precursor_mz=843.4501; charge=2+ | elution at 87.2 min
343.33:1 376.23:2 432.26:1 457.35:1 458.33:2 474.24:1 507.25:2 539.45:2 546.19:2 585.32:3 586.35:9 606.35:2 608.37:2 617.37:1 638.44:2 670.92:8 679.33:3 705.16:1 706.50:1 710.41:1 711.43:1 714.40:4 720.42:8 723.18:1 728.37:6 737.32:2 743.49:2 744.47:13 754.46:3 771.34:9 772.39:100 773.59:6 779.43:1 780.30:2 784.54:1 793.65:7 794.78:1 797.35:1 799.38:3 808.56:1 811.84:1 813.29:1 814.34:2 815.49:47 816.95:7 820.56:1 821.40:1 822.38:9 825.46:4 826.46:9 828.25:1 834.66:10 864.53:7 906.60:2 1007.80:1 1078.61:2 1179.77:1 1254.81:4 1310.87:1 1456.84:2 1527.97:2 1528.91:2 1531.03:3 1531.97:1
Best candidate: [TMT6plex]-SDNAYNIATMK[TMT6plex]
Conf.: 0.90
Modified residues: a TMT 6/10/11-plex tag on the N-terminus and a TMT 6/10/11-plex tag on K11
Chemical formula: C67[13C]8H122N16[15N]2O23S
Monoisotopic mass: 1684.8860 Da
Precursor error: -0.2 ppm
Matched intensity: 5%
Backbone bonds with an ion: 3 of 10
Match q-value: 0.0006
Precursor neutral mass: 1684.886 Da
Specificity: one end was not made by the enzyme
Residues whose order the peaks leave open: S1-D2, A4-I7, A8-K11
Annotated peaks:
343.33 1 ?
376.23 2 ?
432.26 1 ?
457.35 1 ?
458.33 2 ?
474.24 1 ?
507.25 2 ?
539.45 2 ?
546.19 2 b3
585.32 3 ?
586.35 9 ?
606.35 2 ?
608.37 2 ?
617.37 1 ?
638.44 2 ?
670.92 8 ?
679.33 3 y4
705.16 1 ?
706.50 1 ?
710.41 1 ?
711.43 1 ?
714.40 4 ?
720.42 8 ?
723.18 1 ?
728.37 6 ?
737.32 2 ?
743.49 2 ?
744.47 13 ?
754.46 3 ?
771.34 9 ?
772.39 100 ?
773.59 6 ?
779.43 1 ?
780.30 2 ?
784.54 1 ?
793.65 7 ?
794.78 1 ?
797.35 1 ?
799.38 3 ?
808.56 1 ?
811.84 1 ?
813.29 1 ?
814.34 2 ?
815.49 47 ?
816.95 7 ?
820.56 1 ?
821.40 1 ?
822.38 9 ?
825.46 4 ?
826.46 9 ?
828.25 1 ?
834.66 10 precursor-H2O^2
864.53 7 ?
906.60 2 ?
1007.80 1 ?
1078.61 2 ?
1179.77 1 ?
1254.81 4 y9
1310.87 1 ?
1456.84 2 ?
1527.97 2 ?
1528.91 2 ?
1531.03 3 ?
1531.97 1 ?

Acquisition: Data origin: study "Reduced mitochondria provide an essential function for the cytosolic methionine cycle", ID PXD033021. Source organism: Paratrimastix pyriformis. The sample: material: cells; tmt channels: differential centrifugation subcellular fractions (LOPIT). Protease used: trypsin. Instrument = Orbitrap Fusion; fragmentation = CID. Fragment tolerance: 0.5 m/z.